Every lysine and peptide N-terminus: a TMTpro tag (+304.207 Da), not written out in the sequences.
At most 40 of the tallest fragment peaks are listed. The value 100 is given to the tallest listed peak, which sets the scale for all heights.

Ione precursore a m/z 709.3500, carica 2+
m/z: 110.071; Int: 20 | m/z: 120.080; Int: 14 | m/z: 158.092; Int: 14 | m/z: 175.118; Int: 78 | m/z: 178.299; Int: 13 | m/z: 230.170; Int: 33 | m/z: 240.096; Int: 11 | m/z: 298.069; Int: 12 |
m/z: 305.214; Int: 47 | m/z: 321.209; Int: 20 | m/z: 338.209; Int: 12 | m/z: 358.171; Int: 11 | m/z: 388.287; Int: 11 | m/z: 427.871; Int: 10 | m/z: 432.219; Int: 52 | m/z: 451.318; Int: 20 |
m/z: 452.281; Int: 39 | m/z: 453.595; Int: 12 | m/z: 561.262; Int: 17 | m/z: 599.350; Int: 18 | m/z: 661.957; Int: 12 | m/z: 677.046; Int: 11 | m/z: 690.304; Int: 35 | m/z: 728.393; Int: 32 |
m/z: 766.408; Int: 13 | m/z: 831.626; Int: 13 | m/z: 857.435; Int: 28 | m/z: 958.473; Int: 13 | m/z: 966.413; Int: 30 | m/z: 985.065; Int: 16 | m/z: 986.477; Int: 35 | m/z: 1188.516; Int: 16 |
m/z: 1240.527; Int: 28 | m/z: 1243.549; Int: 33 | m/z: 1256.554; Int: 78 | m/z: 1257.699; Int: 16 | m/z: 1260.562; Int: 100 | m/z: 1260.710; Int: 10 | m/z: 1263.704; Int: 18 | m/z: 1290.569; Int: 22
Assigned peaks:
y1 175.12
y3 432.22
y4 561.26
y5 690.30
y7 966.41
b1 452.28
b2 599.35
b3 728.39
b4 857.44
b5 986.48
y1-NH3 158.09
imm F 120.08
whole tag 305.21
Peptide call: FFEEEQER
Confidence in the match: 99%
Alternatives: n/a
Modified residues: only the fixed ones | Elemental formula: C57[13C]7H93N13[15N]2O21 | Calculated mass: 1416.6846 Da | Matched intensity: 43% | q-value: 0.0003 | Precursor neutral mass: 1416.685 Da

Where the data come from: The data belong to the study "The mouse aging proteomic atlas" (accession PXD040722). Source organism: Mus musculus. Recorded for this sample: strain: C57BL/6J; genotype: wild type; mixed in run: ages 6, 15, 24 and 30 months. Protease: trypsin. The instrument was Orbitrap Fusion Lumos.